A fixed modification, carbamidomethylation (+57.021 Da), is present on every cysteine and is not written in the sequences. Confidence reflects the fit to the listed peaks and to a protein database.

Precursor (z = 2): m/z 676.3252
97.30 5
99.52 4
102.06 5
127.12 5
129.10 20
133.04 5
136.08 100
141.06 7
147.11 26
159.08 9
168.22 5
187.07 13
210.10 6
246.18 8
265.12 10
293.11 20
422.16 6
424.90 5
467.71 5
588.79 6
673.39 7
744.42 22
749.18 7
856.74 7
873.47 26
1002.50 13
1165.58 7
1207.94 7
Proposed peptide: GEYEEAQDAIVK
Est. probability: 99%
Calculated monoisotopic mass: 1350.6303 Da
Matched intensity: 78%
Bond coverage: 7 of 11
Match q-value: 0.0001
From protein: DNA mismatch repair protein Msh2 (Msh2, P43247)
Position in protein: 568-579
Species: Mus musculus
Neutral mass: 1350.636 Da
Residues whose order the peaks leave open: G1-E2, Q7-I10
Fragment ions: 136.08 [imm(Y)], 147.11 [y1], 873.47 [y8], 744.42 [y7], 129.10 [y1-H2O], 293.11 [int. EY], 187.07 [b2], 1002.50 [y9], 265.12 [int. EY-CO], 159.08 [a2], 246.18 [y2], 673.39 [y6], 1165.58 [y10], 102.06 [imm(E)]

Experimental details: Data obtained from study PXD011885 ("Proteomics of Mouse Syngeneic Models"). Organism: Mus musculus. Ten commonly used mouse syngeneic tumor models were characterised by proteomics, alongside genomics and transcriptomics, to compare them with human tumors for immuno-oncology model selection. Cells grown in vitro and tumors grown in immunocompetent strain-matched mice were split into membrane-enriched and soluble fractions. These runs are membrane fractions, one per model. Protease for the digest: trypsin. Measured on Q Exactive (HCD).